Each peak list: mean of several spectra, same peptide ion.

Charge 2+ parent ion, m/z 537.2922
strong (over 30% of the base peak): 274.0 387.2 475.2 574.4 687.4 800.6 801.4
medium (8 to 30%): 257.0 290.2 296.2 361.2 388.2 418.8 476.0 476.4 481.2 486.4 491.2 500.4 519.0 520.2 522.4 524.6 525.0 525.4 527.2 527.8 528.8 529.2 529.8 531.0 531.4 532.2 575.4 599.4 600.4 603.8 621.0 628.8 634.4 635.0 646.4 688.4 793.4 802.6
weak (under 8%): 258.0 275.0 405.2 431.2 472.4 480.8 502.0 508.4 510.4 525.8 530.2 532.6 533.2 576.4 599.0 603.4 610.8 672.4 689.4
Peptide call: IC[+57.0215]LLVNADR
Assignment confidence: near certain
PTMs: carbamidomethylation on C2 | Molecular formula: C45H80N14O14S | Monoisotopic mass: 1072.5699 Da | Share of listed intensity explained: 53% | Order taken from the database: D8-R9
Fragment annotation: 274.0 = b2, 290.2 = y2, 361.2 = y3, 387.2 = b3, 388.2 = b3 iso1, 475.2 = y4, 480.8 = y8^2, 500.4 = b4, 574.4 = y5, 575.4 = y5 iso1, 599.4 = b5, 600.4 = b5 iso1, 687.4 = y6, 688.4 = y6 iso1, 800.6 = y7, 801.4 = y7 iso1

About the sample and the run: Source species: Danio rerio. Ions fragmented via CID. MS2 resolution: low (0.5 m/z tolerance).